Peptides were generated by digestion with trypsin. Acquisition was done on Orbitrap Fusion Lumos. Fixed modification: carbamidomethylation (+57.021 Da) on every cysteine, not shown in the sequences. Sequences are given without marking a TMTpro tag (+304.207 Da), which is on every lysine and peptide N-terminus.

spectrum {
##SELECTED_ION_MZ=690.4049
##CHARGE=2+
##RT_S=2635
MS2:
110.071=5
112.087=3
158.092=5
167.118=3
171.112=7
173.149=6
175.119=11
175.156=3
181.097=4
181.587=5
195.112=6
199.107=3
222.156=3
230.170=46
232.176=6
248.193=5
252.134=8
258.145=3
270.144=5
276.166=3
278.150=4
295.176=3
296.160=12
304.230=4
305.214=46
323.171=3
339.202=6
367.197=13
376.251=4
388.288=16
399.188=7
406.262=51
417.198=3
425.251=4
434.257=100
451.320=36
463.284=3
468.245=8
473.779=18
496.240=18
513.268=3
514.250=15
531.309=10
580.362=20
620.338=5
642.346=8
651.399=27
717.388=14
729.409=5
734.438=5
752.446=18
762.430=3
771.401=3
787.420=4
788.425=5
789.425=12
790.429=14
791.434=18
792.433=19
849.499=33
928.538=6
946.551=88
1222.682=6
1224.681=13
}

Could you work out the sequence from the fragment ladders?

Precursor: m/z 690.4049; charge: 2+; neutral mass: 1378.795 Da.

The y-ion series, read from the C-terminus, with a start of 19.018 (water plus a proton):
y1 451.320: +432.302 = K(+304.21)
y2 580.362: +129.042 = E
y3 651.399: +71.037 = A
y4 752.446: +101.047 = T
y5 849.499: +97.053 = P
y6 946.551: +97.052 = P
From: last y ion; to: whole peptide (MH+); difference: 433.25 = E with the terminal +304.21

The b ions, taken from the N-terminus, build up from a proton (1.007):
b1 434.257: +433.250 = E with the terminal +304.21
b2 531.309: +97.052 = P
b4 729.409: +198.100 = tentatively P + T, order unknown
Between the last b ion and the whole peptide (MH+ - H2O): 632.38 = unidentified residues

The peptide comes out as EPPTAEK, calculated mass 1378.795 Da.

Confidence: 99%
Explained peaks: internal-PP-CO 167.118; internal-PT-CO 171.112; internal-PT-H2O 181.097; internal-PP 195.112; internal-PT 199.107; internal-PTA-H2O 252.134; internal-PTA 270.144; internal-PPT-H2O 278.150; internal-PPT 296.160; cleaved tag 305.214; internal-PPTA 367.197; internal-PTAE 399.188; a1+ 406.262; y5++ 425.251; b1+ 434.257; y1+ 451.320; y6++ 473.779; internal-PPTAE 496.240; b2+ 531.309; y2+ 580.362; y3+ 651.399; b4+ 729.409; y4-H2O+ 734.438; y4+ 752.446; y5+ 849.499; y6-H2O+ 928.538; y6+ 946.551